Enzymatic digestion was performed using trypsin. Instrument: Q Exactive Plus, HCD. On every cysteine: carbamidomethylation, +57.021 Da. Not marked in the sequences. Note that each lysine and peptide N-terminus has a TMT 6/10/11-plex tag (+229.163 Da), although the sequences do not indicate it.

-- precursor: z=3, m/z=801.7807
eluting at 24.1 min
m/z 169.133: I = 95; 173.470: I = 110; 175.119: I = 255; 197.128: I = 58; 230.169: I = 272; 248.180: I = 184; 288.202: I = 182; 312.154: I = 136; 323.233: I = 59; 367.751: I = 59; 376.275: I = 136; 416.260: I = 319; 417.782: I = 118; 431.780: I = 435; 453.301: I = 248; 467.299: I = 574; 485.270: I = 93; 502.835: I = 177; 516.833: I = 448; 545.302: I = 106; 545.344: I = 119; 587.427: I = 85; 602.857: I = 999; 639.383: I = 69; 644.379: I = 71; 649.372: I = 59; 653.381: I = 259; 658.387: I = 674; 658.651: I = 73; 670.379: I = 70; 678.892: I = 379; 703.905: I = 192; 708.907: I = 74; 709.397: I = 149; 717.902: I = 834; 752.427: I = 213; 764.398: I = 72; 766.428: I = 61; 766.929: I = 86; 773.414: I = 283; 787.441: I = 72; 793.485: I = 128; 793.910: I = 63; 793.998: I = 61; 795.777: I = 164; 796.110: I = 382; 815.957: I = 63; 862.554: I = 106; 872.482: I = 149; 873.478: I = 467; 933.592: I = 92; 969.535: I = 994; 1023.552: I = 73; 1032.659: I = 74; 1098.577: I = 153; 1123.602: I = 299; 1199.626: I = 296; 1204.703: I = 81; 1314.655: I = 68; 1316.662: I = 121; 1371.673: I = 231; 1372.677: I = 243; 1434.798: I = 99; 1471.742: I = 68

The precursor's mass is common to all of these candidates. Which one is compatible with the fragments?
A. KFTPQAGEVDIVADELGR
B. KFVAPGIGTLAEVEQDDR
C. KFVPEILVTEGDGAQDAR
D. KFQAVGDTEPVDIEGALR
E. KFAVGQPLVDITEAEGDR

Chosen: D (KFQAVGDTEPVDIEGALR). b and y ions that find a matching peak: 7 for A, 3 for B, 3 for C, 30 for D and 5 for E.

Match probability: 0.99
Fragment assignments: 169.133 = int(PV-CO), 175.119 = y1, 197.128 = int(PV), 230.169 = tag ion, 288.202 = y2, 312.154 = int(PVD), 367.751 = b2++, 416.260 = y4, 431.780 = b3++, 467.299 = b4++, 485.270 = y9++, 516.833 = b5++, 545.302 = y5, 545.344 = b6++, 587.427 = b1, 602.857 = b7++, 644.379 = b8-H2O++, 653.381 = b8++, 658.387 = y6, 717.902 = b9++, 766.428 = b10++, 766.929 = b10++ iso1, 773.414 = y7, 795.777 = precursor-H2O+++, 796.110 = precursor-NH3+++, 815.957 = b11++, 862.554 = b3, 872.482 = y8, 873.478 = b12++, 933.592 = b4, 969.535 = y9, 1032.659 = b5, 1098.577 = y10, 1199.626 = y11, 1204.703 = b7, 1314.655 = y12, 1371.673 = y13, 1372.677 = y13 iso1, 1434.798 = b9